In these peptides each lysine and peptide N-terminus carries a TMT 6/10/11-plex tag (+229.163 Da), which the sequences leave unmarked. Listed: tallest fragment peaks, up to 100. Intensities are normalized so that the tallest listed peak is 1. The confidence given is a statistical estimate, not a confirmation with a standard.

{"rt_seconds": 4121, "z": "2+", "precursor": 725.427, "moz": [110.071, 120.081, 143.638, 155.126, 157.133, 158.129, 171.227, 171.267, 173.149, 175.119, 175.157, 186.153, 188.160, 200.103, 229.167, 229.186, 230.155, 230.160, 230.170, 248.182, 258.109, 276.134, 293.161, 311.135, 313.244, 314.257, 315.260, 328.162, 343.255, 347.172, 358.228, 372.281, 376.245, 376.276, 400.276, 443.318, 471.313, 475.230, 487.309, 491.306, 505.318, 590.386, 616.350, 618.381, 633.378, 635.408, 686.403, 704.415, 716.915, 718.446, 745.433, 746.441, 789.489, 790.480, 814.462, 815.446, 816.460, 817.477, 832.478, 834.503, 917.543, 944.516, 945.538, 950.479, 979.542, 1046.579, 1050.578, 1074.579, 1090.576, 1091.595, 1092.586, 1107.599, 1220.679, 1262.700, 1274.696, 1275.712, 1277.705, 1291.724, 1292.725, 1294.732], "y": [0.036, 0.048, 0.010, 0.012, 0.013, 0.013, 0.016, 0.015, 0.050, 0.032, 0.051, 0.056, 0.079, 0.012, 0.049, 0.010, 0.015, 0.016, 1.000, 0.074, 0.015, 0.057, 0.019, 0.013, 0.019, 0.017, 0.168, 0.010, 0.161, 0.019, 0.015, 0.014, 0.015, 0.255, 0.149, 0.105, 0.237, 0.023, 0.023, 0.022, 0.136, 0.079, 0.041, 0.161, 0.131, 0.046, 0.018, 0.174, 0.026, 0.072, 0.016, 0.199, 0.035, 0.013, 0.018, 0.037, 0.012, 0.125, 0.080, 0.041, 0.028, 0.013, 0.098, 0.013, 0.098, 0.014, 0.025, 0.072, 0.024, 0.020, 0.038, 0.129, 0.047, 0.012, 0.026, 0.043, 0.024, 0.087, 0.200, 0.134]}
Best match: LGAFQAQEK
Chance of being right: 0.99
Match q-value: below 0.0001
Observed mass: 1448.839 Da
Order not shown by the fragments: none
Identified fragments:
immonium F: 120.081
int(QA): 200.103
intact tag: 230.170
int(QE): 258.109
int(FQ): 276.134
a1: 315.260
int(QAQ): 328.162
b1: 343.255
int(AFQ): 347.172
a2: 372.281
y1: 376.276
b2: 400.276
a3: 443.318
b3: 471.313
int(FQAQ): 475.230
y2-H2O: 487.309
y2: 505.318
a4: 590.386
y3-NH3: 616.350
b4: 618.381
y3: 633.378
y4-H2O: 686.403
y4: 704.415
parent-NH3^2+: 716.915
a5: 718.446
b5: 746.441
y5-H2O: 814.462
y5-NH3: 815.446
b6: 817.477
y5: 832.478
a7: 917.543
b7: 945.538
y6: 979.542
a8: 1046.579
y7: 1050.578
b8: 1074.579
y8-NH3: 1090.576
y8: 1107.599

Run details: The origin of the sample is Homo sapiens. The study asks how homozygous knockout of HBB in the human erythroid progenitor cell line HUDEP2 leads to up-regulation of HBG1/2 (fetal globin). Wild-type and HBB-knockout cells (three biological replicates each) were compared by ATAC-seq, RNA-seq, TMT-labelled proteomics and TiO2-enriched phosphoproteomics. Cleaved with trypsin. The instrument in this experiment was LTQ Orbitrap; ions were fragmented by HCD.